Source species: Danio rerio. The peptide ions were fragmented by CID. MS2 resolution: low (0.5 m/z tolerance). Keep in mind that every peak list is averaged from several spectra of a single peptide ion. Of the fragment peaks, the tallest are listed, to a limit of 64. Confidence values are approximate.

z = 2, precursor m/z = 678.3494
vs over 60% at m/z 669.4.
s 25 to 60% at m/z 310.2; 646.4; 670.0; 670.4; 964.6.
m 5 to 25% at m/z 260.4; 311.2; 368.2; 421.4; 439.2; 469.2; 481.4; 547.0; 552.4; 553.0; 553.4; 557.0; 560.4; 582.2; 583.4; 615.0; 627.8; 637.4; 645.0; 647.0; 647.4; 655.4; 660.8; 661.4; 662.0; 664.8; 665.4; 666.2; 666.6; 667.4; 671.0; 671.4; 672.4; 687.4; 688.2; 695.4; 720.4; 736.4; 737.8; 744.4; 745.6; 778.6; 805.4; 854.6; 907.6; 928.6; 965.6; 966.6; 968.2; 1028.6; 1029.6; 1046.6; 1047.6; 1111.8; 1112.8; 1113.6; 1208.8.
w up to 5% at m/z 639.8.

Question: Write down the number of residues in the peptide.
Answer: 11 residues.

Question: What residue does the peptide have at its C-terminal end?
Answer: K, lysine.

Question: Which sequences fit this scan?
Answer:
1. M(ox)PFGELLLEYK (confidence 99%)

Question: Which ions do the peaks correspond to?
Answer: p-H2O(2+) = 669.4; y2 = 310.2; y8 = 964.6; y9 = 1111.8; y6 = 778.6; y8 iso1 = 965.6; y9 iso1 = 1112.8; y5 = 665.4; y7 = 907.6; b9 = 1046.6; y4 = 552.4; b9 iso1 = 1047.6; y10 = 1208.8; b9-NH3 = 1029.6; y3 = 439.2; b9-H2O = 1028.6; b5-H2O = 560.4

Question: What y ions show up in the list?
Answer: y2, y3, y4, y5, y6, y7, y8, y9 and y10.

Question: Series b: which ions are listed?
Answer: b9.

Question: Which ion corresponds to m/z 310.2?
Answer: m/z 310.2 is labelled y2, which refers to the last 2 residues (YK), charge 1+.